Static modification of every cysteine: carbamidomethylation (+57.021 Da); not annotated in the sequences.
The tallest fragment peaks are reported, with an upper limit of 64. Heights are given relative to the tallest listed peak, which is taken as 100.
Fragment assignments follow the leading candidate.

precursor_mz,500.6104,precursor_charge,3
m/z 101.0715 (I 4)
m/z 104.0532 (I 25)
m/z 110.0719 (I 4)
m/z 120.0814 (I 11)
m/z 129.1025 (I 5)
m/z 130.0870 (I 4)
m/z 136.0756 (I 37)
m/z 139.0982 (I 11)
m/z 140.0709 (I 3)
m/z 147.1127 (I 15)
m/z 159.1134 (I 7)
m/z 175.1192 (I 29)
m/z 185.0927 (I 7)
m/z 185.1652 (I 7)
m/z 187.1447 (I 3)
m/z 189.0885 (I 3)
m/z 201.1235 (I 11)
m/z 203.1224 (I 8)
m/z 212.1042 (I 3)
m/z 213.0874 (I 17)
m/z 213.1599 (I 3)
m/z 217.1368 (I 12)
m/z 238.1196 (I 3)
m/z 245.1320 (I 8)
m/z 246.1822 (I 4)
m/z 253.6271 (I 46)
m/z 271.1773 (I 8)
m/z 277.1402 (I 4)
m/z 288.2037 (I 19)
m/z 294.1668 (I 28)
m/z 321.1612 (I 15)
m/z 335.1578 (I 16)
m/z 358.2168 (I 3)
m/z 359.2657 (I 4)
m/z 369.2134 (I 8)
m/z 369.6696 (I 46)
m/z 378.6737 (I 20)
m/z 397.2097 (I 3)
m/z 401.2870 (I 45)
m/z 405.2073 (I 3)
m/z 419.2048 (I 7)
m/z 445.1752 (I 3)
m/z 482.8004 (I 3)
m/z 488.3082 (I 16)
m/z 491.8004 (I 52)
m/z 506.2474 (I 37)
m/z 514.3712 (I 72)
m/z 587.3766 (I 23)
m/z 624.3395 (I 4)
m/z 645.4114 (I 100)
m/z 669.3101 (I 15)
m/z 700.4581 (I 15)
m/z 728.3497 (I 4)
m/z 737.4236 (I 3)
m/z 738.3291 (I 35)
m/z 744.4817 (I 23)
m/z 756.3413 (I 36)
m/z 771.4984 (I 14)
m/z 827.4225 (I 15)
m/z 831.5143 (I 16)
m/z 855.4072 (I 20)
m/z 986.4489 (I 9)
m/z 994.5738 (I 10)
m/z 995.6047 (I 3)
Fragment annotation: 175.1192 = y1 | 288.2037 = y2 | 401.2870 = y3 | 514.3712 = y4 | 645.4114 = y5 | 744.4817 = y6 | 831.5143 = y7 | 994.5738 = y8 | 294.1668 = b2 | 506.2474 = b4 | 253.6271 = b4++ | 669.3101 = b5 | 335.1578 = b5++ | 756.3413 = b6 | 378.6737 = b6++ | 855.4072 = b7 | 986.4489 = b8 | 271.1773 = y2-NH3 | 277.1402 = b2-NH3 | 738.3291 = b6-H2O | 369.6696 = b6-H2O++ | 419.2048 = b7-H2O++ | 728.3497 = a6 | 185.0927 = internal PD-CO | 213.0874 = internal PD | 217.1368 = internal ML-CO | 245.1320 = internal ML | 358.2168 = internal MLL | 104.0532 = imm. M | 110.0719 = imm. H | 136.0756 = imm. Y
Best hit: RHPDYSVMLLLR
Estimated confidence: 0.99
Formula: C67H110N20O17S | Calculated mass: 1498.8079 Da | Mass error: +1.0 ppm | Intensity explained: 72%

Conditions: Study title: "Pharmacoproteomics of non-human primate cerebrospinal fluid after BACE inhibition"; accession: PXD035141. Sample: Macaca mulatta. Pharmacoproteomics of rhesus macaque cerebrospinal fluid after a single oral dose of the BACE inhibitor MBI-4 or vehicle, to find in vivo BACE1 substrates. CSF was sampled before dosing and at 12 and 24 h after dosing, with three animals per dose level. Protein cleavage by trypsin. Acquired on Q Exactive with HCD.